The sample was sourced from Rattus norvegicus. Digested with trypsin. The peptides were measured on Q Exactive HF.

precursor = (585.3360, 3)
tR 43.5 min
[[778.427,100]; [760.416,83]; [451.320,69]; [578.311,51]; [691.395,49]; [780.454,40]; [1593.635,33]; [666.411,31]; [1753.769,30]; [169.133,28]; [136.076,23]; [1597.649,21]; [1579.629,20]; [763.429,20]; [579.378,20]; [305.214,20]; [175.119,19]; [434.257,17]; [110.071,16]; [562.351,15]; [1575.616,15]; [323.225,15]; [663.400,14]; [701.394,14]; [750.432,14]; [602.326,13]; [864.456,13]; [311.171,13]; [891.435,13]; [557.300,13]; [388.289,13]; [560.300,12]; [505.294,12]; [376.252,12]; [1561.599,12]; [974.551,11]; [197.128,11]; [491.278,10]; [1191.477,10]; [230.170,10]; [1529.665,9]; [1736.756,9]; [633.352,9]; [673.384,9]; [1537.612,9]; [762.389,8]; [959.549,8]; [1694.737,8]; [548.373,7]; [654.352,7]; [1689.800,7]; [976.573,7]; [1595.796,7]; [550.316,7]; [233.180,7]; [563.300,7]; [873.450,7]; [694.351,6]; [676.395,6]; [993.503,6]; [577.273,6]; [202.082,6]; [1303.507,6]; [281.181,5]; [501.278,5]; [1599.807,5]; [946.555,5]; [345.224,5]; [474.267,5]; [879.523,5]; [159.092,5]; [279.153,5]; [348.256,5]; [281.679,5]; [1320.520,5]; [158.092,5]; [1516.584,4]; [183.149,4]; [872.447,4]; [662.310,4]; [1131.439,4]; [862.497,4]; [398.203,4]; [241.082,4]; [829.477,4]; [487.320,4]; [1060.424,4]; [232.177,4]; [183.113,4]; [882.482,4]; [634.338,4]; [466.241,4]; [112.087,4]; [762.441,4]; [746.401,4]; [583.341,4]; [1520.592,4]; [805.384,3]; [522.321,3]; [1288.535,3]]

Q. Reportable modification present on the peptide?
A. Yes, it is modified: a TMTpro tag on the N-terminus and a TMTpro tag on K11.

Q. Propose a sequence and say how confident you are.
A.
- [TMTpro]-EGSLSPVNSQK[TMTpro] - high

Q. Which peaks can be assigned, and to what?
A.
y1 451.32
y2 579.38
y3 666.41
y4 780.45
y5 879.52
y6 976.57
b1 434.26
b2 491.28
b3 578.31
b4 691.40
b5 778.43
b7 974.55
y2-NH3 562.35
y2-NH3++ 281.68
y4-H2O 762.44
y4-NH3 763.43
y5-NH3 862.50
y6-NH3 959.55
b3-H2O 560.30
b4-H2O 673.38
b5-H2O 760.42
a3 550.32
a4 663.40
a5 750.43
a7 946.56
internal PV-CO 169.13
internal PV 197.13
internal NS 202.08
internal PVN 311.17
internal SPVN 398.20
cleaved tag 305.21

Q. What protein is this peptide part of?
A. HECT-type E3 ubiquitin transferase (Hecw1, A6K9C4), residues 932 to 942.